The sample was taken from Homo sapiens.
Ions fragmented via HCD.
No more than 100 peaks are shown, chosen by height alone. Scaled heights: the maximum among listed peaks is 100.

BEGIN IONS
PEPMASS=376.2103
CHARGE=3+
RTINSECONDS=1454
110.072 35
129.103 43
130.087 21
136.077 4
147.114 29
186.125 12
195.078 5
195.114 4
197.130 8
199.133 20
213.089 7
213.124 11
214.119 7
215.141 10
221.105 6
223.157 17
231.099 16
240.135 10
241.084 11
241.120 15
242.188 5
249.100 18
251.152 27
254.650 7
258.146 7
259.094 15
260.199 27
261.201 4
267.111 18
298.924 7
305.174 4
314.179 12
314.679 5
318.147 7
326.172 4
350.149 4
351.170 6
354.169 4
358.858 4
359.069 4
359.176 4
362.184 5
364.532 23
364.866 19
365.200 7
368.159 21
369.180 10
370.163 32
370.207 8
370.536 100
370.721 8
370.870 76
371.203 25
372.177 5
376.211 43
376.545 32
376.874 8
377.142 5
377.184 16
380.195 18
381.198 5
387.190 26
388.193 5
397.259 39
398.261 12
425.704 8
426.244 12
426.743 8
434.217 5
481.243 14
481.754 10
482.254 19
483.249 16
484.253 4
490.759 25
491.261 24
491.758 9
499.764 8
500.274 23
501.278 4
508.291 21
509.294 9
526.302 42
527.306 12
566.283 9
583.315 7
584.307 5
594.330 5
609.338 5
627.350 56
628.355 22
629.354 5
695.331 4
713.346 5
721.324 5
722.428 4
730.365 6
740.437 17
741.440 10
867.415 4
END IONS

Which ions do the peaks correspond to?
147.114 -> y1, 260.199 -> y2, 397.259 -> y3, 199.133 -> y3^2+, 526.302 -> y4, 627.350 -> y5, 314.179 -> y5^2+, 740.437 -> y6, 370.721 -> y6^2+, 499.764 -> y8^2+, 258.146 -> b2, 387.190 -> b3, 500.274 -> b4, 730.365 -> b6, 434.217 -> b7^2+, 490.759 -> b8^2+, 129.103 -> y1-H2O, 130.087 -> y1-NH3, 242.188 -> y2-H2O, 508.291 -> y4-H2O, 254.650 -> y4-H2O^2+, 609.338 -> y5-H2O, 305.174 -> y5-H2O^2+, 722.428 -> y6-H2O, 240.135 -> b2-H2O, 241.120 -> b2-NH3, 369.180 -> b3-H2O, 370.163 -> b3-NH3, 483.249 -> b4-NH3, 583.315 -> b5-H2O, 713.346 -> b6-NH3, 425.704 -> b7-NH3^2+, 481.754 -> b8-H2O^2+, 370.207 -> parent-H2O^3+, 370.536 -> parent-NH3^3+, 376.211 -> parent^3+, 197.130 -> internal LT-H2O, 213.089 -> internal TE-H2O, 215.141 -> internal LT, 223.157 -> internal HI-CO, 231.099 -> internal TE, 241.084 -> internal EE-H2O, 249.100 -> internal EH-H2O, 251.152 -> internal HI, 259.094 -> internal EE, 267.111 -> internal EH, 350.149 -> internal TEH-H2O, 354.169 -> internal EEL-H2O, 362.184 -> internal EHI-H2O, 368.159 -> internal TEH, 372.177 -> internal EEL, 380.195 -> internal EHI, 481.243 -> internal LTEH, 110.072 -> immonium H, 261.201 -> y2 iso1, 314.679 -> y5^2+ iso1, 370.870 -> parent-NH3^3+ iso1, 371.203 -> parent-NH3^3+ iso2, 376.545 -> parent^3+ iso1, 381.198 -> internal EHI iso1, 388.193 -> b3 iso1, 398.261 -> y3 iso1, 484.253 -> b4-NH3 iso1, 491.261 -> b8^2+ iso1, 501.278 -> b4 iso1, 509.294 -> y4-H2O iso1, 527.306 -> y4 iso1, 628.355 -> y5 iso1, 629.354 -> y5 iso2, 741.440 -> y6 iso1

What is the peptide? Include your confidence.
KEELTEHIK - 99%

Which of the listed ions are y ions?
y1, y2, y3, y4, y5, y6 and y8.

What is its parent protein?
cTAGE family member 15 (CTAGE15, A4D2H0), residues 349 to 357; it is shared, with other genes numbering 6.

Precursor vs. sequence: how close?
The error is +5.4 ppm relative to the theoretical m/z of 376.2083.